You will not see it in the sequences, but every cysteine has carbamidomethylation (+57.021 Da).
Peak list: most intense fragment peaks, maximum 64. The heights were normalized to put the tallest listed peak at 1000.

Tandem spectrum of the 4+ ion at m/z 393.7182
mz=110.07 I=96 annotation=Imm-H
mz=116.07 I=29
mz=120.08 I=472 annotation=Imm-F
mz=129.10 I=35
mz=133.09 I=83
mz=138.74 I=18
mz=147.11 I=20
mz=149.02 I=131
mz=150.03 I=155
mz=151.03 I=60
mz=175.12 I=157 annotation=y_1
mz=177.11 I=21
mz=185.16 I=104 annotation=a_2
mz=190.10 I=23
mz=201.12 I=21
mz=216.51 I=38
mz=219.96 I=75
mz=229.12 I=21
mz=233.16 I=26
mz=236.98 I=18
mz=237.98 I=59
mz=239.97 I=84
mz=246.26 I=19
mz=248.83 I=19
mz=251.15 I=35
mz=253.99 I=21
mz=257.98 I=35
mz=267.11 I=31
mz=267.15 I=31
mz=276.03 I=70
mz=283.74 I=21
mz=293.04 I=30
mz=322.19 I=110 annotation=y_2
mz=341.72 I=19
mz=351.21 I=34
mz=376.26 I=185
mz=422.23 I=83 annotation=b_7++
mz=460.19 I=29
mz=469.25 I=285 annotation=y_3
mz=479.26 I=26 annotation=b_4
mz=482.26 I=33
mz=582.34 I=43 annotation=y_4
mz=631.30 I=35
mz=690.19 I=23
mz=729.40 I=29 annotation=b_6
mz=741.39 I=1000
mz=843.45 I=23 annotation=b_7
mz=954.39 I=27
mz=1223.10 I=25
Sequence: LVEHLHNFIFFR (confidence 0.99)
Elemental formula: C77H110N20O16
Intensity explained: 35%
Bonds covered: 7 of 11
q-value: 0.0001
Protein match: ATP-binding cassette sub-family D member 3 (Abcd3, P16970)
Organism: Rattus norvegicus
Observed mass: 1570.844 Da
Stretches of unproven order: L1-H4, L5-H6

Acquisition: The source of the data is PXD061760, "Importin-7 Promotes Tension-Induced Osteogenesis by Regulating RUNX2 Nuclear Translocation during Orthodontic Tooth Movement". The sample under study is from Rattus norvegicus. Conditions of this sample: material: bone marrow mesenchymal stem cells (lysate); pull-down: anti-IPO7 antibody; extract: immunoprecipitate. The digestion used trypsin. Recorded on Q Exactive. Note that fragments of known charge are reported as if singly charged.